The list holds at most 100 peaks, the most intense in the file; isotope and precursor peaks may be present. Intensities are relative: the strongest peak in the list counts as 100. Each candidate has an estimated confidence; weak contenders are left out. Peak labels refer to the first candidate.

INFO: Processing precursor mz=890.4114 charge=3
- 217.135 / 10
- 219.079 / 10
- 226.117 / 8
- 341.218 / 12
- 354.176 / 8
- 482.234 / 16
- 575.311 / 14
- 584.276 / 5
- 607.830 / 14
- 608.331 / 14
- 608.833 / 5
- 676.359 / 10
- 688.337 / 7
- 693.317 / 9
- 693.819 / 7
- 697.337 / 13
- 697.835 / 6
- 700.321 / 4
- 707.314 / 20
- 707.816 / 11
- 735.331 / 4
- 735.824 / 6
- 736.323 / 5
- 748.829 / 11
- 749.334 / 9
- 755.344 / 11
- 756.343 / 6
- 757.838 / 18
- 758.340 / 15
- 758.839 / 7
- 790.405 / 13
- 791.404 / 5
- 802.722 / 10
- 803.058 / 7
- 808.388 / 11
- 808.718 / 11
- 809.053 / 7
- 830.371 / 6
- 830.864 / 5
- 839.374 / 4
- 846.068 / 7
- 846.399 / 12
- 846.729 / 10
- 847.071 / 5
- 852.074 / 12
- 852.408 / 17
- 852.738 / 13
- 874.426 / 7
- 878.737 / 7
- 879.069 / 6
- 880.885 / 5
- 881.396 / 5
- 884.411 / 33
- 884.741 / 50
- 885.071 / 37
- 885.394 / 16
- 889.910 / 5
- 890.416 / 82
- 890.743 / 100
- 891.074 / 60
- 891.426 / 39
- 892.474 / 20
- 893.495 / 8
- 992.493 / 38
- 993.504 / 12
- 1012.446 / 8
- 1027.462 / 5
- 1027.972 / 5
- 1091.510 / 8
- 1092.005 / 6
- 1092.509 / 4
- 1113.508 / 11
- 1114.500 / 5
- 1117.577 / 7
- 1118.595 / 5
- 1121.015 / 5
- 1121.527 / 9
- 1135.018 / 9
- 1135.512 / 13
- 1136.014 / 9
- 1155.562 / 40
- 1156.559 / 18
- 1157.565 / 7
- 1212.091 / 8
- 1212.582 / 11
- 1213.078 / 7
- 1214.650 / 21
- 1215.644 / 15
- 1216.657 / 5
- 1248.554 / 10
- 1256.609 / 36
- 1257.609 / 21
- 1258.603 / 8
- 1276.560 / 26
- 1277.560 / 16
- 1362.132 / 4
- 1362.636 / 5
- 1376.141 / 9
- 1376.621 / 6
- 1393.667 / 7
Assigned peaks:
y5 575.311
y6 +T 676.359
y7 +N 790.405
y9 +TT 992.493
y10 +Y 1155.562
y11 +T 1256.609
y12 +H 1393.667
y12++ 697.337
y21++ 1212.091
y21+++ 808.388
y22+++ +M 852.074
b9 1012.446
b10 +T 1113.508
b11 +Y 1276.560
b12++ +H 707.314
b13++ +T 757.838
b14++ +Y 839.374
y8-NH3 874.426
y12-H2O++ 688.337
y15-NH3++ 885.394
b13-H2O++ 748.829
b14-H2O++ 830.371
b15-H2O++ 880.885
a2 219.079
p-H2O+++ 884.411
p+++ 890.416
internal QP 226.117
y12++ iso1 697.835
b12++ iso1 707.816
b13-H2O++ iso1 749.334
b13++ iso1 758.340
b13++ iso2 758.839
y7 iso1 791.404
y21+++ iso1 808.718
y21+++ iso2 809.053
y22+++ iso1 852.408
y22+++ iso2 852.738
p-H2O+++ iso1 884.741
p-H2O+++ iso2 885.071
p+++ iso1 890.743
p+++ iso2 891.074
y9 iso1 993.504
y10 iso1 1156.559
y10 iso2 1157.565
y11 iso1 1257.609
y11 iso2 1258.603
b11 iso1 1277.560
Best hit: DMPTGRQPETYHTYTTNTPTTTR
Assignment confidence: near certain, 99%
Modified residues: none | Error: -2.4 ppm | Explained intensity: 66% | Protein: Host cell factor 1 (Hcfc1, Q61191) | Protein positions: 1226-1248 | Organism: Mus musculus | Neutral mass: 2668.212 Da | Stretches of unproven order: P3-E9, P19-R23

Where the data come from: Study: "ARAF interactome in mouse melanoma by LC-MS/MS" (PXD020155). This sample is of Mus musculus origin. Sample details: strain: NRAS-mutated mouse melanoma cells; material: cultured melanoma cells; medium: HAM F-12 with 10% fetal bovine serum; extract: anti-ARAF immunoprecipitation, on-bead tryptic digest. Proteolysis: trypsin. Fragmentation: HCD; instrument: Q Exactive HF-X.